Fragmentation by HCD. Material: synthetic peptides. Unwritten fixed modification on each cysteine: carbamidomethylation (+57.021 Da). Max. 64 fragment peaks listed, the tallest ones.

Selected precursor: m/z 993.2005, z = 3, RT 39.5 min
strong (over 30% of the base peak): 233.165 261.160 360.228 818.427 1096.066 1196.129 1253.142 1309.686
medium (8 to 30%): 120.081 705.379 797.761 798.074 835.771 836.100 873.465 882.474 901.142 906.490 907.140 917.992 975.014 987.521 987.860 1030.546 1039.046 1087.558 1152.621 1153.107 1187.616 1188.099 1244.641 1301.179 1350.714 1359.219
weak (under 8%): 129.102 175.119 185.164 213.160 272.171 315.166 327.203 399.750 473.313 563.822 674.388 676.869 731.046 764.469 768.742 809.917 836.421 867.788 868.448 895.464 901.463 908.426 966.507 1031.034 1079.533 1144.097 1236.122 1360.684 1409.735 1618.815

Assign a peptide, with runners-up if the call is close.
1. FIVLNSLNQNAKPEGPEQAELGRLSPR - 0.99

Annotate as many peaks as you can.
| m/z | ion |
|---|---|
| 175.119 | y1 |
| 272.171 | y2 |
| 399.750 | y7^2 |
| 563.822 | y10^2 |
| 676.869 | y12^2 |
| 705.379 | y13^2 |
| 818.427 | y15^2 |
| 882.474 | y16^2 |
| 917.992 | y17^2 |
| 975.014 | y18^2 |
| 1039.046 | y19^2 |
| 1096.066 | y20^2 |
| 1196.129 | y22^2 |
| 1253.142 | y23^2 |
| 1309.686 | y24^2 |
| 1359.219 | y25^2 |
| 261.160 | b2 |
| 360.228 | b3 |
| 473.313 | b4 |
| 674.388 | b6 |
| 1618.815 | y15-17 |
| 809.917 | y15-17^2 |
| 873.465 | y16-18^2 |
| 966.507 | y18-17^2 |
| 1087.558 | y20-17^2 |
| 1144.097 | y21-17^2 |
| 1187.616 | y22-17^2 |
| 1350.714 | y25-17^2 |
| 1244.641 | b23-18^2 |
| 233.165 | a2 |
| 987.521 | precursor-17^3 |
| 185.164 | int. IV-28 |
| 213.160 | int. IV |
| 315.166 | int. LNS |
| 327.203 | int. VLN |
| 120.081 | F immonium |
| 987.860 | precursor-17^3+i |

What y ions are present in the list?
y1, y2, y7, y10, y12, y13, y15, y16, y17, y18, y19, y20, y22, y23, y24 and y25.

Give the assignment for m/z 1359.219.
m/z: 1359.219 | Ion: y25^2 | Description: the last 25 residues (VLNSLNQNAKPEGPEQAELGRLSPR), charge 2+

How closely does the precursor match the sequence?
Compared with the calculated m/z (993.2000), the error amounts to +0.5 ppm.